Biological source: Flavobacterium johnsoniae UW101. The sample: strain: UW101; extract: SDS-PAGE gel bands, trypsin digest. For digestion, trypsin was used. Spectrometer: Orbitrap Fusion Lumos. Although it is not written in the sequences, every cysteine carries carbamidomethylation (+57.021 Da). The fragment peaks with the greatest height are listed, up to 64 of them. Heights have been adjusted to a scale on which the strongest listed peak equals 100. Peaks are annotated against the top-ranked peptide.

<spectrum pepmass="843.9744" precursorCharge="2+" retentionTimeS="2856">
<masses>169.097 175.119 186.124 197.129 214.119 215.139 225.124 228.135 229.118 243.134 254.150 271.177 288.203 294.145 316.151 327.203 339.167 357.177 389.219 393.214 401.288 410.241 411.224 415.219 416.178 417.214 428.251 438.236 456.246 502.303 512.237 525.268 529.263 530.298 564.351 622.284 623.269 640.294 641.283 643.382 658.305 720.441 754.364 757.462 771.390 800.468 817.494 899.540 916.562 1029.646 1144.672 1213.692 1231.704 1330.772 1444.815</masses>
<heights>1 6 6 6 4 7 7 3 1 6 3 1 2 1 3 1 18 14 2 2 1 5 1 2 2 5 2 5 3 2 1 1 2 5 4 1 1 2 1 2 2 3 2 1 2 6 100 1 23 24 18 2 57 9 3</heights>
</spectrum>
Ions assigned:
- y1, 175.119
- int NV-CO, 186.124
- int VP, 197.129
- int NV, 214.119
- a2, 215.139
- b2-H2O, 225.124
- int LN, 228.135
- int DL, 229.118
- b2, 243.134
- int VPG, 254.150
- y2-NH3, 271.177
- y2, 288.203
- int SDL, 316.151
- int LNV, 327.203
- b3-H2O, 339.167
- b3, 357.177
- y3, 401.288
- int VSDL, 415.219
- int NVSD, 416.178
- int PGVY, 417.214
- a4, 428.251
- b4-H2O, 438.236
- b4, 456.246
- b5-H2O, 525.268
- int PGVYI, 530.298
- y4, 564.351
- b6-H2O, 640.294
- b6-NH3, 641.283
- int PGVYII, 643.382
- b6, 658.305
- y6, 720.441
- b7-NH3, 754.364
- b7, 771.390
- y7-NH3, 800.468
- y7, 817.494
- y8-NH3, 899.540
- y8, 916.562
- y9, 1029.646
- y10, 1144.672
- y11-H2O, 1213.692
- y11, 1231.704
- y12, 1330.772
- y13, 1444.815
Sequence: ELNVSDLVPGVYIIR (prob. 99%)
Formula: C77H127N19O23
Theoretical neutral mass: 1685.9352 Da
Mass error: -0.6 ppm
Source protein: Secretion system C-terminal sorting domain-containing protein (Fjoh_0547, A5FMH8)
Taxon: Flavobacterium johnsoniae
Neutral mass: 1685.934 Da
Residues whose order the peaks leave open: E1-L2, G10-V11